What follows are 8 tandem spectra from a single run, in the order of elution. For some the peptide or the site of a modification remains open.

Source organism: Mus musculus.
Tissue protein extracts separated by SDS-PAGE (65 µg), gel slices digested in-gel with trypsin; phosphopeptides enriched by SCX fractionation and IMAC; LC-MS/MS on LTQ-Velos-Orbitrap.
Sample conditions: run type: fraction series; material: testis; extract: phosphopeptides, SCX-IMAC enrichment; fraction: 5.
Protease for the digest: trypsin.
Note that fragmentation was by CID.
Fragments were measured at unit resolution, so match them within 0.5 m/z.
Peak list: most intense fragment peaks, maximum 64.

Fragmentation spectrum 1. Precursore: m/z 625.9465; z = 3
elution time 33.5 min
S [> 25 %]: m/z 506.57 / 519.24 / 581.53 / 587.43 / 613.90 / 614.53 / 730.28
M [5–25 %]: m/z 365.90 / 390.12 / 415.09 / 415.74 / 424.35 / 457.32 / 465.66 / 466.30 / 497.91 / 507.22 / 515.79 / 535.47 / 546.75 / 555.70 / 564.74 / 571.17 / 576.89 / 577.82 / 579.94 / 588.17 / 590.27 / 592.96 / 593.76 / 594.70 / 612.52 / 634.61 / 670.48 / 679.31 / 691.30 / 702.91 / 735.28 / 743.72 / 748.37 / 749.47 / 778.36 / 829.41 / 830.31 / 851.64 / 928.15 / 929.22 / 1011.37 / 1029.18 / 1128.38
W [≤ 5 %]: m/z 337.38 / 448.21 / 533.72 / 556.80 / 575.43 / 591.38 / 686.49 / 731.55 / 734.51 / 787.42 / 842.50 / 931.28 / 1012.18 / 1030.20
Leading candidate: KASS[Phospho]PS[Phospho]PLTVGTAESQR
P(correct): 65%
Also possible: KAS[Phospho]SPS[Phospho]PLTVGTAESQR, 20%; KAS[Phospho]S[Phospho]PSPLTVGTAESQR, 10%
Positional isomers that this scan does not fully resolve.
Peaks accounted for for the first candidate:
- y3, 390.12
- b8-H3PO4(2+) or y8-NH3(2+), 415.74
- y8(2+), 424.35
- b9-H3PO4(2+) or y9-NH3(2+), 466.30
- b9-H2O(2+) or b9-NH3(2+), 506.57
- b10-H3PO4(2+), 515.79
- y4, 519.24
- b10-H2O(2+), 555.70
- b10(2+), 564.74
- y11(2+), 579.94
- y5, 590.27
- y5 M+1, 591.38
- y12-H3PO4(2+), 614.53
- b13-H2O(2+), 670.48
- b13(2+), 679.31
- y6, 691.30
- y13-H2O(2+), 702.91
- y7-H2O, 730.28
- b14(2+), 743.72
- y7, 748.37
- y7 M+1, 749.47
- b8, 928.15
- b8 M+1, 929.22
- b9-H2O, 1011.37
- b9-H2O M+1, 1012.18
- b9, 1029.18
- b9 M+1, 1030.20
- b10, 1128.38

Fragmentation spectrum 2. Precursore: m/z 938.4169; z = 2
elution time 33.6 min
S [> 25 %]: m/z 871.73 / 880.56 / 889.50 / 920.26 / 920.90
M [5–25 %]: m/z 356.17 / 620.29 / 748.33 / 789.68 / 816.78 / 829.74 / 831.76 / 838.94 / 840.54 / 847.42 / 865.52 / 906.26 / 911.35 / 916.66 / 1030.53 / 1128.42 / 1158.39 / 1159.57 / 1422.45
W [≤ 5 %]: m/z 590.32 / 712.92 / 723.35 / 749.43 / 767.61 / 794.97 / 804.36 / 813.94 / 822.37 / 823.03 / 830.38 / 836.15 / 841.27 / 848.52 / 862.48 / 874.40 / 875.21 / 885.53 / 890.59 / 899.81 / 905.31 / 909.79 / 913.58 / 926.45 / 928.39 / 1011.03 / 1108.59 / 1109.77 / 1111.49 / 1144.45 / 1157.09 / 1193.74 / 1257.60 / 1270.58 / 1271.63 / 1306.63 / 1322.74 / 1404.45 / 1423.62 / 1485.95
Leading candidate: KASS[Phospho]PS[Phospho]PLTVGTAESQR
P(correct): 95%
Also possible: KAS[Phospho]SPS[Phospho]PLTVGTAESQR, 5%
Positional isomers that this scan does not fully resolve.
Formula: C71H124N22O33P2
Calculated mass: 1874.8176 Da
Precursor error: +0.9 ppm
Explained intensity: 41%
Peaks accounted for for the first candidate:
- b4-H3PO4, 356.17
- y5, 590.32
- b6-H3PO4, 620.29
- y7, 748.33
- y7 M+1, 749.43
- y15(2+), 838.94
- y8, 847.42
- y8 M+1, 848.52
- y16-H2O(2+), 865.52
- y16(2+), 874.40
- precursor-H3PO4(2+), 889.50
- b8-NH3, 911.35
- b8, 928.39
- b10-H3PO4, 1030.53
- b10-NH3, 1111.49
- b10, 1128.42
- y11, 1158.39
- y11 M+1, 1159.57
- y13, 1422.45
- y13 M+1, 1423.62

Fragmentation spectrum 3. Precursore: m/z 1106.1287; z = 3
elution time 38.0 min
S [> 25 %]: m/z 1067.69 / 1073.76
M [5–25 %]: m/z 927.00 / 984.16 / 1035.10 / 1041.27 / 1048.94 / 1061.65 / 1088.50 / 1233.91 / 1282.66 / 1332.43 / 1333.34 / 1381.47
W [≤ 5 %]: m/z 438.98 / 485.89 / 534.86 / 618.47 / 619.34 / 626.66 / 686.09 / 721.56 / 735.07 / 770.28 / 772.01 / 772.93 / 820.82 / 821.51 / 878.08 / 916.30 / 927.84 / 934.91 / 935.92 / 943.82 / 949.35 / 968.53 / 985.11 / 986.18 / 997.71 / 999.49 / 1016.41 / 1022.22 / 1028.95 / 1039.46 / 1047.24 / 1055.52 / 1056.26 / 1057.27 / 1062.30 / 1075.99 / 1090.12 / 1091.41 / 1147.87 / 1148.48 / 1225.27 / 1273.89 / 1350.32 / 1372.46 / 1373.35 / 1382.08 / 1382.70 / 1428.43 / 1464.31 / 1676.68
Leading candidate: GDGGST[Phospho]PTPGDSLQNPDTASEALSEPES[Phospho]QRR
P(correct): 15%
Also possible: GDGGS[Phospho]TPTPGDSLQNPDTASEALSEPES[Phospho]QRR, 15%; GDGGSTPT[Phospho]PGDSLQNPDTASEALSEPES[Phospho]QRR, 15%; GDGGST[Phospho]PTPGDSLQNPDTASEALS[Phospho]EPESQRR, 10%
Positional isomers that this scan does not fully resolve.
Peaks accounted for for the first candidate:
- y8-H3PO4(2+), 485.89
- y12-H3PO4(2+), 686.09
- y14(2+), 820.82
- y16(2+), 927.00
- y17-H3PO4(2+), 934.91
- b11, 1022.22
- y29(3+), 1048.94
- precursor-H3PO4(3+), 1073.76
- y20(2+), 1147.87
- y22(2+), 1233.91
- y23(2+), 1282.66
- y24(2+) or b14-NH3, 1333.34
- y11, 1381.47
- b15, 1464.31

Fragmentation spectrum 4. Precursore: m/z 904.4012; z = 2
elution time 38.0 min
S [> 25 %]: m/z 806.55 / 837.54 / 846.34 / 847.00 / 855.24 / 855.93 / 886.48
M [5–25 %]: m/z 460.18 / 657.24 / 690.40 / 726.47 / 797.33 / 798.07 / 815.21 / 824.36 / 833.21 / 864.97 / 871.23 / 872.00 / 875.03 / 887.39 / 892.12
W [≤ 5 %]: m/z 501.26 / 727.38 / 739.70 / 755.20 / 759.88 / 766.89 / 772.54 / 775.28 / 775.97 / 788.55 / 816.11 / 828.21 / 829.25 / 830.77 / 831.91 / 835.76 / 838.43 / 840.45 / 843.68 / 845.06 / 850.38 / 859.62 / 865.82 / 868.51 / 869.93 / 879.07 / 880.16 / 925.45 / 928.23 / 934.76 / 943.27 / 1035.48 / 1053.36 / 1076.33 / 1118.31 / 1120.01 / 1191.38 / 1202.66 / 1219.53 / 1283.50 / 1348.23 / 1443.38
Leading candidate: GSLSRSS[Phospho]S[Phospho]PVTELTAR
P(correct): 50%
Also possible: GSLSRS[Phospho]SS[Phospho]PVTELTAR, 35%; GSLS[Phospho]RSSS[Phospho]PVTELTAR, 10%
Positional isomers that this scan does not fully resolve.
Peaks accounted for for the first candidate:
- y4, 460.18
- b5, 501.26
- b7-H3PO4, 657.24
- y6, 690.40
- b7, 755.20
- y13(2+), 775.97
- b8-H3PO4, 824.36
- precursor-H3PO4(2+), 855.24
- y8-H2O, 868.51
- y8, 886.48
- y8 M+1, 887.39
- y9-H2O, 1035.48
- y9, 1053.36
- b10, 1118.31
- b11, 1219.53

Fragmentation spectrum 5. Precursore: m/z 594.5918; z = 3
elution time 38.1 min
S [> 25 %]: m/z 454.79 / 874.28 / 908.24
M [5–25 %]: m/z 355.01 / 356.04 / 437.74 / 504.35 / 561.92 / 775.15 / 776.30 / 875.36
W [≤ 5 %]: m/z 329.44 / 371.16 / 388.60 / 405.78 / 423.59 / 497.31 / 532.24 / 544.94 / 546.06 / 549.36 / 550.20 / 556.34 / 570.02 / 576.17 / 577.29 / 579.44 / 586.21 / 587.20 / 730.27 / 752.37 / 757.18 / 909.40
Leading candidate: HLGGS[Phospho]GSVVPGS[Phospho]PSLDR
P(correct): 80%
Also possible: HLGGSGS[Phospho]VVPGS[Phospho]PSLDR, 5%
Positional isomers that this scan does not fully resolve.
Peaks accounted for for the first candidate:
- b9-H3PO4(2+), 388.60
- y8-H3PO4(2+), 405.78
- b9(2+), 437.74
- y8(2+), 454.79
- y9(2+), 504.35
- precursor-H3PO4(3+), 561.92
- y5, 587.20
- b8, 775.15
- b9, 874.28
- b9 M+1, 875.36
- y8, 908.24

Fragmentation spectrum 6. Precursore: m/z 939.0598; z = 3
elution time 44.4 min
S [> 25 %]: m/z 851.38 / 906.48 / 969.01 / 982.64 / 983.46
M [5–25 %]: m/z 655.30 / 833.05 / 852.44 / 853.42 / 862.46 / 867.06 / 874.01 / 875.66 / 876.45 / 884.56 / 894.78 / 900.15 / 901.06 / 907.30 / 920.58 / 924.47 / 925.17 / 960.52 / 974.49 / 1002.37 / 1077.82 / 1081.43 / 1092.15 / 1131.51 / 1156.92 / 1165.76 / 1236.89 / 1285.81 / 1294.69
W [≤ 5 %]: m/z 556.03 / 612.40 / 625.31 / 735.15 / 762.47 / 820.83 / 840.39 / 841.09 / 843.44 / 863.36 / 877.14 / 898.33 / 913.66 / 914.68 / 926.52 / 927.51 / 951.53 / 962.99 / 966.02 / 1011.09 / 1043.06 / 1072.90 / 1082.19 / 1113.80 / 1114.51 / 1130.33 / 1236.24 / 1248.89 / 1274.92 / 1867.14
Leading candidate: VQEEEEEEEGS[Phospho]NTS[Phospho]KVPVVSEAHL
P(correct): 50%
Also possible: VQEEEEEEEGS[Phospho]NT[Phospho]SKVPVVSEAHL, 25%; VQEEEEEEEGSNT[Phospho]S[Phospho]KVPVVSEAHL, 10%
Positional isomers that this scan does not fully resolve.
Peaks accounted for for the first candidate:
- y6, 655.30
- b12(2+), 735.15
- y8, 851.38
- y8 M+1, 852.44
- b15-H3PO4(2+), 884.56
- y23-H2O(3+), 900.15
- precursor-H3PO4(3+), 906.48
- b17-H3PO4(2+) or b16(2+), 982.64
- b8, 1002.37
- y19-H2O(2+), 1092.15
- b19(2+), 1130.33
- b9, 1131.51
- y22-H2O(2+) or y22-NH3(2+), 1285.81
- y22(2+), 1294.69

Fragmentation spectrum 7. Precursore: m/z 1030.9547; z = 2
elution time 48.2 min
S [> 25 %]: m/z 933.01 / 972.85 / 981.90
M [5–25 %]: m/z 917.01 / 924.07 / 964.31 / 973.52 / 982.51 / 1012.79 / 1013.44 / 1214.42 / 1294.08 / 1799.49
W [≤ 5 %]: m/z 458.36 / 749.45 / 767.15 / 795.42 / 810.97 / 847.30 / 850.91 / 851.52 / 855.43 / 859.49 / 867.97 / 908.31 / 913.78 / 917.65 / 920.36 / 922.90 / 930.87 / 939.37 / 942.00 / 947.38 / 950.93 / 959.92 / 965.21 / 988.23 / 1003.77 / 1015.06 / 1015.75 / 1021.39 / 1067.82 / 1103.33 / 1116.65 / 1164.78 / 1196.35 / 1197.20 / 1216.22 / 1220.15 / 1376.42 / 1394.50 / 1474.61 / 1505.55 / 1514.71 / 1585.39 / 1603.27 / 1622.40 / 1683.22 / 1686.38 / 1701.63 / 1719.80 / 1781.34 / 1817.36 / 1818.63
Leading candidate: LDNVSHT[Phospho]PS[Phospho]SYIETLPK
P(correct): 55%
Also possible: LDNVS[Phospho]HTPS[Phospho]SYIETLPK, 20%; LDNVSHT[Phospho]PSS[Phospho]YIETLPK, 15%; LDNVS[Phospho]HTPSS[Phospho]YIETLPK, 5%
Positional isomers that this scan does not fully resolve.
Peaks accounted for for the first candidate:
- y4, 458.36
- b7-H3PO4, 749.45
- b7, 847.30
- y15-H3PO4(2+), 867.97
- y15(2+), 917.01
- precursor-H3PO4(2+), 981.90
- b9-H3PO4, 1013.44
- y10-H3PO4, 1116.65
- y10, 1214.42
- b12-H3PO4, 1376.42
- b12, 1474.61
- b13-H3PO4, 1505.55
- y12-H2O, 1514.71
- y14-NH3, 1701.63
- b15-H3PO4, 1719.80

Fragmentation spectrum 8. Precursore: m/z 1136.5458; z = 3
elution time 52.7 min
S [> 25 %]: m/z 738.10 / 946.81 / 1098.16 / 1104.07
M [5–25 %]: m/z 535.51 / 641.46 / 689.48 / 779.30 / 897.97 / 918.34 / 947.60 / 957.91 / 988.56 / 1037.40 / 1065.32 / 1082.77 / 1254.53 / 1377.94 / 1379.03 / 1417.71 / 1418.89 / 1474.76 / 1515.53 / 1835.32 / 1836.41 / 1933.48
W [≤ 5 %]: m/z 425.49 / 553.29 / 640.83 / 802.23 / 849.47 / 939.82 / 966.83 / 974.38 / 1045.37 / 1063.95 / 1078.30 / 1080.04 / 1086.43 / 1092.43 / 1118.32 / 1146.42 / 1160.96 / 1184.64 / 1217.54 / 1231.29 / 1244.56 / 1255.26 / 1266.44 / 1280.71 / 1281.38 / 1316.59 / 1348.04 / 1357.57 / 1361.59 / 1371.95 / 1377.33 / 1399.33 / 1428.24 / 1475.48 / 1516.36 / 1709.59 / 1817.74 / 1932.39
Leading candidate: YSVHSIDTAATSTT[Phospho]PPGS[Phospho]PPPPPPLPEPPVLK
P(correct): 90%
Also possible: YSVHSIDTAATS[Phospho]TTPPGS[Phospho]PPPPPPLPEPPVLK, 5%
Positional isomers that this scan does not fully resolve.
Formula: C149H233N35O52P2
Calculated mass: 3406.6139 Da
Precursor error: +0.5 ppm
Explained intensity: 63%
Peaks accounted for for the first candidate:
- y5, 553.29
- y12(2+), 640.83
- y13(2+), 689.48
- y14(2+), 738.10
- y7, 779.30
- b7, 802.23
- y17-H3PO4(2+), 849.47
- y18-H3PO4(2+), 897.97
- b18-H3PO4(2+), 918.34
- y18(2+), 946.81
- b19-H3PO4(2+), 966.83
- b9, 974.38
- y19-H3PO4(2+), 988.56
- y19(2+), 1037.40
- b10, 1045.37
- b21-H3PO4(2+), 1063.95
- y10, 1086.43
- precursor-H3PO4(3+), 1104.07
- b11, 1146.42
- b23-H3PO4(2+), 1160.96
- y23(2+), 1217.54
- y25-H3PO4(2+), 1254.53
- y12, 1280.71
- b13-H2O, 1316.59
- b27-H3PO4(2+), 1379.03
- y14, 1474.76
- b14, 1515.53
- b14 M+1, 1516.36
- b16, 1709.59
- b18, 1933.48